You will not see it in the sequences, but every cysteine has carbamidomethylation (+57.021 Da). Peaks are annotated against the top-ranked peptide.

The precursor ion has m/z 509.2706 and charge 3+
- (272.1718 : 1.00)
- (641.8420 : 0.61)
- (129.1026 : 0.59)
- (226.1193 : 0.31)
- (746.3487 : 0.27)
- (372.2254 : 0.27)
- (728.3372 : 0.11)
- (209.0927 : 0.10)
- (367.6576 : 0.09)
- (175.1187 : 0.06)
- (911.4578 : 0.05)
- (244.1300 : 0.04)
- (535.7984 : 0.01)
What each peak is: 129.1026: y1-H2O; 226.1193: b2-H2O; 244.1300: b2; 372.2254: y4; 535.7984: y12²⁺; 641.8420: y14²⁺; 911.4578: b10
Top candidate: DKPDAAAGGKKDPAGK [90%]
Modified residues: none; Share of listed intensity explained: 54%; Bonds covered: 4 of 15; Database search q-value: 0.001; Source protein: Flagellar hook-length control protein FliK (fliK, Q88EU2); Protein positions: 65-80; Organism: Pseudomonas putida

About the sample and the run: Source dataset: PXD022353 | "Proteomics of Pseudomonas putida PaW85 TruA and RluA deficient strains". Sample origin: Pseudomonas putida KT2440. enzyme=trypsin. The spectra were recorded on LTQ Orbitrap XL.